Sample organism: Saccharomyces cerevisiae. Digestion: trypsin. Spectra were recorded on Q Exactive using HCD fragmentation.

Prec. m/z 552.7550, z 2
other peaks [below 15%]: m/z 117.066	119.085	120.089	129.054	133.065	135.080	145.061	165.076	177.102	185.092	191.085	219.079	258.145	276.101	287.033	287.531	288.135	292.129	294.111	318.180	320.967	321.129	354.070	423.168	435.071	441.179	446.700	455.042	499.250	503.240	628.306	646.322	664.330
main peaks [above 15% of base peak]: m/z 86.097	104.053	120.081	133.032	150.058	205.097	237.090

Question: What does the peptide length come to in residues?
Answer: 11 amino acid residues.

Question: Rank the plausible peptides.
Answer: FGTTSGLFGSM - 0.99

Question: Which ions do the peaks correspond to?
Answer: 150.058 [y1]; 120.081 [Imm-F]; 237.090 [y2]; 104.053 [Imm-M]; 205.097 [b2]; 86.097 [Imm-L/I]; 219.079 [y2-H2O]; 276.101 [y3-H2O]; 646.322 [b7-H2O]; 145.061 [internal SG]; 423.168 [y4-H2O]; 294.111 [y3]; 292.129 [internal FGS]; 441.179 [y4]; 117.066 [internal SG-CO]; 177.102 [a2]; 288.135 [b3-H2O]; 664.330 [b7]; 318.180 [internal GLF]; 258.145 [internal SGL]

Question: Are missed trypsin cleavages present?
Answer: None present.

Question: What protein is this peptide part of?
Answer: N-terminal acetyltransferase A complex subunit NAT1 (NAT1, P12945), residues 741 to 751.

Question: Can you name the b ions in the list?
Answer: b2 and b7.